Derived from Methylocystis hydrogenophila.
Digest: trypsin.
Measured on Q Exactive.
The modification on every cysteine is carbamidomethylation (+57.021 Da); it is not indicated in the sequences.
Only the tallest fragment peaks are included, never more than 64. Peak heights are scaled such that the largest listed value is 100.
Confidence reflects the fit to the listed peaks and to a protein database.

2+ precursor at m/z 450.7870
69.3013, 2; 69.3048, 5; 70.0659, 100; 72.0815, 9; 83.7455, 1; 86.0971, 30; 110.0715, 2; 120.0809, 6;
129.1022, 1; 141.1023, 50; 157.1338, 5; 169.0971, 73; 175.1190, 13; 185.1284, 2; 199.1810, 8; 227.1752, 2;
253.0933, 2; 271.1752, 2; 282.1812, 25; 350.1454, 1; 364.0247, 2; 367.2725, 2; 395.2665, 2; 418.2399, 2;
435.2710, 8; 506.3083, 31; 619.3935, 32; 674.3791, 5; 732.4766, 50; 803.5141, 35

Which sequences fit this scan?
PALLAFLR
Assignment confidence: highly likely

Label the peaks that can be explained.
- y1, 175.1190
- y3, 435.2710
- y4, 506.3083
- y5, 619.3935
- y6, 732.4766
- y7, 803.5141
- b2, 169.0971
- b3, 282.1812
- b4, 395.2665
- y2-NH3, 271.1752
- a2, 141.1023
- a4, 367.2725
- int AL-CO, 157.1338
- int AL, 185.1284
- int LL-CO, 199.1810
- int LL, 227.1752
- imm. P, 70.0659
- imm. L/I, 86.0971
- imm. F, 120.0809

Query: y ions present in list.
y1, y3, y4, y5, y6 and y7.